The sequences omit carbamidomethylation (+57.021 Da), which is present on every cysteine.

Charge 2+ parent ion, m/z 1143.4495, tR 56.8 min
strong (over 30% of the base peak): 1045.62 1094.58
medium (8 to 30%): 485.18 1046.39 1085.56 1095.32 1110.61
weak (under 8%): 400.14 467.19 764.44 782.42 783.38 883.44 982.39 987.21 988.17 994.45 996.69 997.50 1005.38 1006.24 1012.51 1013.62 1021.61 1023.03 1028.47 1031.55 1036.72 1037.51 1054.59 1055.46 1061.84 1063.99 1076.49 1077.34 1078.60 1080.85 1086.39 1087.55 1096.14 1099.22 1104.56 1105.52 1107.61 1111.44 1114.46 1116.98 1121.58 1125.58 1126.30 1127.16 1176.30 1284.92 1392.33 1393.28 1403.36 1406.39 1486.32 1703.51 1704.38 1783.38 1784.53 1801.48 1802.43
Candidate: KRDS[Phospho]ES[Phospho]ES[Phospho]DETPTVPQLK (prob. 75%) or another sequence or form (prob. 25%)
Labelled peaks: precursor-H3PO4++ 1094.58, y10-NH3 1110.61, y4 485.18, y10-NH3 13C 1111.44, y7 782.42, b14 1801.48, y7 13C 783.38, b14 13C 1802.43, y9 1012.51, y8 883.44, b14-H3PO4 1703.51, b9-H3PO4 1176.30, b14-H3PO4 13C 1704.38, b11-H3PO4 1406.39, y9 13C 1013.62

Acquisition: Organism(s): Mus musculus. Experimental condition: material: hippocampus; time: 9 months of age; extract: TiO2-enriched phosphopeptides. Enzyme used for proteolysis: trypsin. For these measurements the instrument was LTQ Orbitrap Elite and fragmentation was done by CID. Fragments were measured at unit resolution, so match them within 0.5 m/z.